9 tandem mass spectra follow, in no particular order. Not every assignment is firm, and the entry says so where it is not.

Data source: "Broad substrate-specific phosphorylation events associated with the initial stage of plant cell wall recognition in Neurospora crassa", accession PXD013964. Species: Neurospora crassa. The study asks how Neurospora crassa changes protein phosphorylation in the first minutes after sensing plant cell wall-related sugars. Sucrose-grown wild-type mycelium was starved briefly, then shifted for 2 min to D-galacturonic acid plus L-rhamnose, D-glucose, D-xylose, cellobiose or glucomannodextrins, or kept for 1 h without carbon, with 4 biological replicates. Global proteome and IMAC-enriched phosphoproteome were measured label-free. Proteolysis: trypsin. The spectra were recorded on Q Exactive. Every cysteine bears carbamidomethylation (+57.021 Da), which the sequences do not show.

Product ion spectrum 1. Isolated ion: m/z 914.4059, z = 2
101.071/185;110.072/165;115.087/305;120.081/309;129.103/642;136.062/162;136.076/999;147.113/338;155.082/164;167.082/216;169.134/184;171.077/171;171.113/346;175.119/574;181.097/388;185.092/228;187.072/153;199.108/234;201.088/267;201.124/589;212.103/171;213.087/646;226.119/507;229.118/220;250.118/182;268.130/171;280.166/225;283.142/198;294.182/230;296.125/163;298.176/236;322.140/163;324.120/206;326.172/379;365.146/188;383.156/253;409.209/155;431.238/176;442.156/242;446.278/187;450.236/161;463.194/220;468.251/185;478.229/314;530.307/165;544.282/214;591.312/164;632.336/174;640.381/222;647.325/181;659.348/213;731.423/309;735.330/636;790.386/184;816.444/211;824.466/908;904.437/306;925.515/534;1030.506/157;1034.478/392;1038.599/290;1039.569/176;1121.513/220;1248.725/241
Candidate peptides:
1. S[Phospho]TPDILSPTTPNDDFK | 0.55
2. ST[Phospho]PDILSPTTPNDDFK | 0.40
Source protein: Aureobasidin-resistance protein (NCU02282, Q7S586)
Fragment ions for the first candidate: 120.081 -> F immonium, 129.103 -> y1-H2O, 147.113 -> y1, 171.077 -> b2-H3PO4, 268.130 -> b3-H3PO4, 294.182 -> y2, 383.156 -> b4-H3PO4, 409.209 -> y3, 735.330 -> y6, 1034.478 -> y9, 1121.513 -> y10

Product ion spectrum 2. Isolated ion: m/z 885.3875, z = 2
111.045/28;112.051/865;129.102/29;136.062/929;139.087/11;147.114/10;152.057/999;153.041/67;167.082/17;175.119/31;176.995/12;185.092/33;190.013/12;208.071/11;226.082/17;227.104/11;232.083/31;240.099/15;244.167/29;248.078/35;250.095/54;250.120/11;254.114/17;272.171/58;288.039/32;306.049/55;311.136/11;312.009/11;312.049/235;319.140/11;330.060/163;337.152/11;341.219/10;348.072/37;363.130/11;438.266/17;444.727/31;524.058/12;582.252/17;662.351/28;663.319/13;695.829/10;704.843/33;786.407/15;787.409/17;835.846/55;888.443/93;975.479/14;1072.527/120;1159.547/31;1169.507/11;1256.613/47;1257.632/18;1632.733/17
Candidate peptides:
1. ASSTS[Phospho]PSPSPESTTTPR | 0.85
Source protein: Nitrite reductase [NAD(P)H] (nit-6, P38681)
Cleavage: one end was not made by the enzyme
Fragment ions: 175.119 -> y1, 272.171 -> y2, 444.727 -> y8²⁺, 662.351 -> y6, 663.319 -> y13-H3PO4²⁺, 888.443 -> y8, 975.479 -> y9, 1072.527 -> y10, 1159.547 -> y11, 1256.613 -> y12

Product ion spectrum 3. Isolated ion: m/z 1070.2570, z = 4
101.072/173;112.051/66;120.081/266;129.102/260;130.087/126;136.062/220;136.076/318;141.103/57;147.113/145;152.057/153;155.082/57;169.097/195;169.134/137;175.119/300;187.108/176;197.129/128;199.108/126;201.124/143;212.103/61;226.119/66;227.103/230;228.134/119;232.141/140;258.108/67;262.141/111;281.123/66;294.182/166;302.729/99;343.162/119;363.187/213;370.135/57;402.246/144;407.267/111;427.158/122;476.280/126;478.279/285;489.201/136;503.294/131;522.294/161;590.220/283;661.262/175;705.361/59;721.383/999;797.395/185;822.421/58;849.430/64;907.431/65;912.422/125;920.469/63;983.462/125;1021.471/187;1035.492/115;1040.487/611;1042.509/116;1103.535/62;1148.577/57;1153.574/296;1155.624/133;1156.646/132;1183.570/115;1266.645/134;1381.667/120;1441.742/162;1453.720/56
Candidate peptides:
1. DVQESTSM[Oxidation]VPNS[Phospho]PAIPSHIQTENYIPPVLDASSQAITDK as its M+2 isotope | 0.30
2. DVQESTS[Phospho]M[Oxidation]VPNSPAIPSHIQTENYIPPVLDASSQAITDK as its M+2 isotope | 0.15
3. DVQES[Phospho]TSM[Oxidation]VPNSPAIPSHIQTENYIPPVLDASSQAITDK as its M+2 isotope | 0.15
4. DVQESTSM[Oxidation]VPNSPAIPSHIQTENY[Phospho]IPPVLDASSQAITDK as its M+2 isotope | 0.10
Fragment ions for the first candidate: 101.072 -> Q immonium, 129.102 -> y1-H2O, 130.087 -> y1-NH3, 136.076 -> Y immonium, 147.113 -> y1, 187.108 -> a2, 262.141 -> y2, 294.182 -> internal PPV, 343.162 -> b3, 363.187 -> y3, 407.267 -> internal IPPV, 476.280 -> y4, 522.294 -> internal PPVLD, 721.383 -> y14²⁺, 849.430 -> y8, 920.469 -> y9, 1035.492 -> y10, 1148.577 -> y11, 1441.742 -> y14

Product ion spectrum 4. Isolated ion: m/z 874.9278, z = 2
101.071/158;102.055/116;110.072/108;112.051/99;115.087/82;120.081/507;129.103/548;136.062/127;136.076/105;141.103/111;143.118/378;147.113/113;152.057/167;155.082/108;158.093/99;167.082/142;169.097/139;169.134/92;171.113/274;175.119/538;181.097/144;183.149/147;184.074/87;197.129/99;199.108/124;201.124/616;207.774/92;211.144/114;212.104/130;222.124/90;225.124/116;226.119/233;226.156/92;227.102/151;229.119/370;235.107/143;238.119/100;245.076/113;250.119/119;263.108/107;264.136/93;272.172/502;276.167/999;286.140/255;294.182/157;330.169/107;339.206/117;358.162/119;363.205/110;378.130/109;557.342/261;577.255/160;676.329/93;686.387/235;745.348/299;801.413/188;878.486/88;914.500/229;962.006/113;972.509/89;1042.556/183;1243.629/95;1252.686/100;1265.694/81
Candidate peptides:
1. DIST[Phospho]PLQLDEPTLAR | 0.80
2. DIS[Phospho]TPLQLDEPTLAR | 0.15
Source protein: HLH transcription factor (sah-2, Q7S6H4)
Fragment ions for the first candidate: 101.071 -> Q immonium, 102.055 -> E immonium, 158.093 -> y1-NH3, 175.119 -> y1, 201.124 -> a2, 229.119 -> b2, 339.206 -> internal PLQ, 358.162 -> internal LDE, 557.342 -> y5, 686.387 -> y6, 801.413 -> y7, 914.500 -> y8, 1042.556 -> y9, 1252.686 -> y11

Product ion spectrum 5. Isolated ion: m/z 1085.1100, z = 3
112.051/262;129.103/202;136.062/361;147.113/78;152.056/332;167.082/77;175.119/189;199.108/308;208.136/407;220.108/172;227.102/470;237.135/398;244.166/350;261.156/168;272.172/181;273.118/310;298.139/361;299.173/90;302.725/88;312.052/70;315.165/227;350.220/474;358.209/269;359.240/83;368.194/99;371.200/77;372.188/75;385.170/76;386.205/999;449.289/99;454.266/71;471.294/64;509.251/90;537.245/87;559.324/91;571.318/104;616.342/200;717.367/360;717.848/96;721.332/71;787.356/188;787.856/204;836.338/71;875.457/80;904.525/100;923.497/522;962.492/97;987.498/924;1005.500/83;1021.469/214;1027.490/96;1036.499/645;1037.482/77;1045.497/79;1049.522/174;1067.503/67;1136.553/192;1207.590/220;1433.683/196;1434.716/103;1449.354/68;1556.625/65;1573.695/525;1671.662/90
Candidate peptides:
1. VHLVGDS[Phospho]NSNS[Phospho]GSAS[Phospho]PAPEASSSSATGGIQNK | 0.15
2. VHLVGDS[Phospho]NS[Phospho]NSGSAS[Phospho]PAPEASSSSATGGIQNK | 0.15
3. VHLVGDSNS[Phospho]NSGS[Phospho]AS[Phospho]PAPEASSSSATGGIQNK | 0.15
4. VHLVGDS[Phospho]NSNSGS[Phospho]AS[Phospho]PAPEASSSSATGGIQNK | 0.15
Fragment ions for the first candidate: 129.103 -> y1-H2O, 147.113 -> y1, 237.135 -> b2, 261.156 -> y2, 298.139 -> internal APE, 299.173 -> internal GIQ, 350.220 -> b3, 372.188 -> y3-NH3, 385.170 -> internal PEAS, 386.205 -> y8-NH3²⁺, 449.289 -> b4, 559.324 -> y5, 616.342 -> y6, 875.457 -> y9, 962.492 -> y10, 1049.522 -> y11, 1136.553 -> y12, 1207.590 -> y13, 1433.683 -> y15

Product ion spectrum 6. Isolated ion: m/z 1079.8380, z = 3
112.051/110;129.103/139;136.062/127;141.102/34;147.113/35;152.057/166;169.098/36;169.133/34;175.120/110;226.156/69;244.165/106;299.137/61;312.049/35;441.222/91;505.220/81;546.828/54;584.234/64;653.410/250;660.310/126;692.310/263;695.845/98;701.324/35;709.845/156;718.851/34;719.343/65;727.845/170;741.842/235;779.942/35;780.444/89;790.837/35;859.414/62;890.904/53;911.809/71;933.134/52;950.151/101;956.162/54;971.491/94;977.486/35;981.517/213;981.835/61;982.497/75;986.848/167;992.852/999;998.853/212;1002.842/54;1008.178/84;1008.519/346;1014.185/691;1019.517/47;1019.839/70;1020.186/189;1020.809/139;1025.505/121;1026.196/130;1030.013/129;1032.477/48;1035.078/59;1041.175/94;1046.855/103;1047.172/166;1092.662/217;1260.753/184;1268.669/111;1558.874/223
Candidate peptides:
1. NSM[Oxidation]RPATES[Phospho]REGS[Phospho]VPNSPAPSAALPVGRPK as its M+1 isotope | 0.40
2. NSM[Oxidation]RPAT[Phospho]ESREGS[Phospho]VPNSPAPSAALPVGRPK as its M+1 isotope | 0.20
3. NSM[Oxidation]RPAT[Phospho]ES[Phospho]REGSVPNSPAPSAALPVGRPK as its M+1 isotope | 0.20
Fragment ions for the first candidate: 129.103 -> y1-H2O, 147.113 -> y1, 226.156 -> y2-H2O, 244.165 -> y2, 441.222 -> b4-CH4SO, 505.220 -> b4, 546.828 -> y11²⁺, 653.410 -> y6, 779.942 -> y16²⁺, 780.444 -> y16²⁺ isotope, 790.837 -> b14-H3PO4²⁺, 1035.078 -> y21-H3PO4²⁺, 1046.855 -> precursor-H3PO4³⁺, 1092.662 -> y11, 1260.753 -> y13, 1558.874 -> y16

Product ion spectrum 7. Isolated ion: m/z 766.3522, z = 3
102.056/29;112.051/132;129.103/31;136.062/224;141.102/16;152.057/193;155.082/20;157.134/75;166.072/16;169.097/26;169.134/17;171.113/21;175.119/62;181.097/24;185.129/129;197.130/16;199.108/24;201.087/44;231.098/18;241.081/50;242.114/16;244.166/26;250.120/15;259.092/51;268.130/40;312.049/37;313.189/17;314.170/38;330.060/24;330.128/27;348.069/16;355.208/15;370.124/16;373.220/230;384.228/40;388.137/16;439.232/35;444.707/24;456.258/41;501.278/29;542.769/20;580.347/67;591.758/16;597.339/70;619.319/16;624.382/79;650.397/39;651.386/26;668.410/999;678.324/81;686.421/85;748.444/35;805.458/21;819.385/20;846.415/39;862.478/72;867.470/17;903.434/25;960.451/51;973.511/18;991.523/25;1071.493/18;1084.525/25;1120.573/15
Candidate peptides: not identified

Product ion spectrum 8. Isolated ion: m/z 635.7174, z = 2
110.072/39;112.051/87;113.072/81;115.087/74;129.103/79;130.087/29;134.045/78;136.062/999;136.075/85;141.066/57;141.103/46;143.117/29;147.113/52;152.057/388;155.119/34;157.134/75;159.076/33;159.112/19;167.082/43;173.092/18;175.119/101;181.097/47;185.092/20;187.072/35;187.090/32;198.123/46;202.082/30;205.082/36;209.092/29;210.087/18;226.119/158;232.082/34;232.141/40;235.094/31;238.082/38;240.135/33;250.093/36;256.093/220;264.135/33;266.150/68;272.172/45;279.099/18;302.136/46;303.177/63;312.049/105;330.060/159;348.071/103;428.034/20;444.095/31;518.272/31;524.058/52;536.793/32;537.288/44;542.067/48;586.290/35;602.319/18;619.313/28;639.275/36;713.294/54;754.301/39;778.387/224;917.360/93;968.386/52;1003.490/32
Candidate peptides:
1. S[Phospho]ADYDRYDAD | 0.99
Source protein: CUE domain-containing protein (NCU11427, A7UXH9)
Cleavage: one end was not made by the enzyme
Fragment ions: 134.045 -> y1, 136.075 -> Y immonium, 141.066 -> b2-H3PO4, 187.072 -> y2-H2O, 205.082 -> y2, 256.093 -> b3-H3PO4, 639.275 -> y5, 754.301 -> y6, 917.360 -> y7

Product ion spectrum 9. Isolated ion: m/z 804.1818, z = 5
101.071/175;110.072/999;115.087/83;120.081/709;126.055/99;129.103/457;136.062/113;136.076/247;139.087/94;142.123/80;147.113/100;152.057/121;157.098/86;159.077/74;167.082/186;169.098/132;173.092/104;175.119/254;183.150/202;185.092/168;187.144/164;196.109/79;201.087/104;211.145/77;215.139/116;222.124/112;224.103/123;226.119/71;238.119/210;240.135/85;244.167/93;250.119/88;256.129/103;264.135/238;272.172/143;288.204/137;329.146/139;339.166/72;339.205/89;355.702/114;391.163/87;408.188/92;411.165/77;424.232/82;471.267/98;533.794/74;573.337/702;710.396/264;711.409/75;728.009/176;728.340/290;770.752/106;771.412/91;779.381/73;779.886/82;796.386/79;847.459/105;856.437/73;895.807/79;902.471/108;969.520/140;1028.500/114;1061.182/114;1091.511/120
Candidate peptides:
1. ITPSATS[Phospho]PPPPLAIHTGDPSSTHDGNVNYYHHPLSTR as its M+2 isotope | 0.35
2. ITPS[Phospho]ATSPPPPLAIHTGDPSSTHDGNVNYYHHPLSTR as its M+2 isotope | 0.10
3. ITPSAT[Phospho]SPPPPLAIHTGDPSSTHDGNVNYYHHPLSTR as its M+2 isotope | 0.05
Fragment ions for the first candidate: 110.072 -> H immonium, 136.076 -> Y immonium, 175.119 -> y1, 187.144 -> a2, 215.139 -> b2, 238.119 -> internal PSA-H2O, 256.129 -> internal PSA, 355.702 -> y6²⁺, 411.165 -> internal HTGD, 424.232 -> y7²⁺, 573.337 -> y5, 710.396 -> y6, 728.009 -> y19³⁺, 728.340 -> y19³⁺ isotope, 779.381 -> y13²⁺, 779.886 -> y13²⁺ isotope, 847.459 -> y7, 1028.500 -> y28³⁺, 1091.511 -> y19²⁺